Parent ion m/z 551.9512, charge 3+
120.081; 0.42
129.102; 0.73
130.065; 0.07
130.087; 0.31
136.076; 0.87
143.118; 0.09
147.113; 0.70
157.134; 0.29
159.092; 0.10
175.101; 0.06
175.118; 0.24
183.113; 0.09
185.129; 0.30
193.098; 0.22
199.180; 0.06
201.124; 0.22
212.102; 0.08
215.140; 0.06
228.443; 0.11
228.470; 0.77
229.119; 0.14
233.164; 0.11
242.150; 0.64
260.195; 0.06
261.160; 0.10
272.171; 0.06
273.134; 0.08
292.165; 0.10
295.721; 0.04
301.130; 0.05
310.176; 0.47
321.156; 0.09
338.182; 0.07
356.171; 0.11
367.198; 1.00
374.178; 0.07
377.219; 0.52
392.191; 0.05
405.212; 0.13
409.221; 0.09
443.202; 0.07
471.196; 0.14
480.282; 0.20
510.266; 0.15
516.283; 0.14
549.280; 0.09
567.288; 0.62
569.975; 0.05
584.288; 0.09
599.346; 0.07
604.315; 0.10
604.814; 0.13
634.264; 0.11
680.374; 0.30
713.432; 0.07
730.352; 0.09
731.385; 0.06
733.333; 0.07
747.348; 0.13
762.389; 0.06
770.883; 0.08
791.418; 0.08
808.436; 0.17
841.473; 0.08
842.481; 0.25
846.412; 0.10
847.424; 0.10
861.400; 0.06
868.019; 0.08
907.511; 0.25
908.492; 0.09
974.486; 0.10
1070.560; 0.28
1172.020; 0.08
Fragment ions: y1 at 175.118, y2 at 338.182, y3 at 409.221, y4 at 510.266, y5 at 567.288, y6 at 680.374, y7 at 808.436, y8 at 907.511, y9 at 1070.560, y10++ at 604.315, y13++ at 770.883, b2 at 229.119, b5 at 584.288, b6 at 747.348, b6++ at 374.178, b7 at 846.412, b8 at 974.486, y2-NH3 at 321.156, y3-NH3 at 392.191, y5-H2O at 549.280, y7-NH3 at 791.418, a2 at 201.124, int. AFH at 356.171, int. DAFH at 471.196, Imm-F at 120.081, Imm-Y at 136.076, y10++ isotope at 604.814
Hits:
1. IDAFHYVQLGTAYR: 99%
Mods: none | Molecular formula: C77H112N20O21 | Theoretical neutral mass: 1652.8311 Da | Precursor mass error: +0.4 ppm | Intensity explained: 36% | Bond coverage: 12 of 13 | Protein: 5'-nucleotidase domain-containing protein 2 (NT5DC2, Q9H857) | Neutral mass: 1652.832 Da

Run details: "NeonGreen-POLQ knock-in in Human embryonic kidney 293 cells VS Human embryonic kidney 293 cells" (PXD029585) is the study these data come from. Organism(s): Homo sapiens. Recorded for this sample: strain: HEK-293T; material: nuclear extract; extract: mNeonGreen-Trap immunoprecipitation. Proteolysis: trypsin. Instrument: Orbitrap Exploris 480; fragmentation: HCD.